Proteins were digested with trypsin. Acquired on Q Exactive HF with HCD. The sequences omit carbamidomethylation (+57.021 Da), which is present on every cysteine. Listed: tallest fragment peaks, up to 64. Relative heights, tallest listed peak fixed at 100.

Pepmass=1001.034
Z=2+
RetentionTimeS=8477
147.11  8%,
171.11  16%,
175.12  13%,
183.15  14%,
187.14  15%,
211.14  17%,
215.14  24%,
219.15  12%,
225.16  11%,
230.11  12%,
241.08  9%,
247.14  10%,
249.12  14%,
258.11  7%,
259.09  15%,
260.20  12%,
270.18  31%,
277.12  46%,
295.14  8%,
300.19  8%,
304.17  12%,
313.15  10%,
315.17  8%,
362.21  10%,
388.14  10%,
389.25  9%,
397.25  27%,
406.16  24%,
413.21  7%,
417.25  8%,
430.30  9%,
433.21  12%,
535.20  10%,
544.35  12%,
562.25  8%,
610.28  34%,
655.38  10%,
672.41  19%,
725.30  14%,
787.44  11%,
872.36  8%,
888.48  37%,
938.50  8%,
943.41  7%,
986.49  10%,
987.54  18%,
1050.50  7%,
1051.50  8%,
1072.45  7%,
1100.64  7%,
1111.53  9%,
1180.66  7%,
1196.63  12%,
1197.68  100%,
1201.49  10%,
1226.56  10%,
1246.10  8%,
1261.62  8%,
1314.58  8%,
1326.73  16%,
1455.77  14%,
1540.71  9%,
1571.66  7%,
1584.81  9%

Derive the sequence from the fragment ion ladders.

Precursor m/z 1001.034, charge 2+, neutral mass 2000.053 Da.

With water plus a proton (19.018) as the starting point, the y ladder from the C-terminus reads:
y1 147.11: +128.09 = K
y2 260.20: +113.09 = L/I
y4 430.30: +170.10 = a gap that fits A + V, or G + L/I (order open)
y5 544.35: +114.05 = N
y6 672.41: +128.06 = Q
y7 787.44: +115.03 = D
y8 888.48: +101.04 = T
y 1197.68: +309.20 = a stretch of undetermined residues
y 1326.73: +129.05 = E
y 1455.77: +129.04 = E
y 1584.81: +129.04 = E
Last y ion to MH+: 416.25 = a stretch of undetermined residues

The b ladder begins at 1.007 (a proton) and is read from the N-terminus:
b2 171.11: +170.10 = a gap that fits A + V, or G + L/I (order open)
b3 270.18: +99.07 = V
b4 417.25: +147.07 = F

From these steps alone: {170.10}VFEEE{309.20}TDQN{170.10}LK. L = Leu or Ile.

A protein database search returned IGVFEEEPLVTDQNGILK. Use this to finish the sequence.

- IG: calculated 170.106, observed 170.10
- PLV: calculated 309.205, observed 309.20
- GI: calculated 170.106, observed 170.10
The peptide's calculated mass is 2000.047 Da.

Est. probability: 99%
Ion assignments: [(147.11, "y1"), (171.11, "b2"), (260.20, "y2"), (270.18, "b3"), (304.17, "int(GVF)"), (388.14, "int(EEE)"), (389.25, "a4"), (406.16, "int(FEE)"), (417.25, "b4"), (430.30, "y4"), (433.21, "int(GVFE)"), (535.20, "int(FEEE)"), (544.35, "y5"), (655.38, "y6-NH3"), (672.41, "y6"), (787.44, "y7"), (888.48, "y8"), (1180.66, "y11-NH3"), (1197.68, "y11"), (1326.73, "y12"), (1455.77, "y13"), (1584.81, "y14")]